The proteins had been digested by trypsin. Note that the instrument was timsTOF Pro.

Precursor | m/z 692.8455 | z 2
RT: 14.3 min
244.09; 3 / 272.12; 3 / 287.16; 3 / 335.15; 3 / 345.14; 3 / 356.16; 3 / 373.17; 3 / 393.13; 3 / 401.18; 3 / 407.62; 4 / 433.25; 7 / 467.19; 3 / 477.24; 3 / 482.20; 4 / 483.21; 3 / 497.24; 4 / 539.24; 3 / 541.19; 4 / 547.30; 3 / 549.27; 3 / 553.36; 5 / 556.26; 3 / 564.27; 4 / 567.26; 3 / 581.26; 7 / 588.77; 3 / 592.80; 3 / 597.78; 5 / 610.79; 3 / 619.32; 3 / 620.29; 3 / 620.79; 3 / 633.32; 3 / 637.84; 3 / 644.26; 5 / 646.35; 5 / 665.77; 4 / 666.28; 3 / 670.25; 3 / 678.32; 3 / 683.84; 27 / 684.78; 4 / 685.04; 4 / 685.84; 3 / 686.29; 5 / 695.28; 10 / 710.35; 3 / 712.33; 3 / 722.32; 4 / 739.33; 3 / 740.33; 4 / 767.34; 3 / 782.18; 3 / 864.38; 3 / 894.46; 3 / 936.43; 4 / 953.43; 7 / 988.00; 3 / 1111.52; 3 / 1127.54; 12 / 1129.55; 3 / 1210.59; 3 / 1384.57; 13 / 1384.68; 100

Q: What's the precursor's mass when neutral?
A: Subtract 1.00728 from the m/z and multiply the result by 2: 1383.676 Da.

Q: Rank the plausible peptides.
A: EKDQTHVDWVK
Certainty: 99%

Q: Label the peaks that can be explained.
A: 345.14 int DQT; 373.17 b3; 482.20 int DQTH; 483.21 b4-H2O; 547.30 y4; 564.27 y9 2+; 610.79 b10-H2O 2+; 619.32 y10-H2O 2+; 646.35 y5; 683.84 parent-H2O 2+; 722.32 b6-NH3; 739.33 b6; 953.43 b8; 1127.54 y9; 1384.68 parent

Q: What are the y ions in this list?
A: y4, y5 and y9.

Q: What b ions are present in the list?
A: b3, b6 and b8.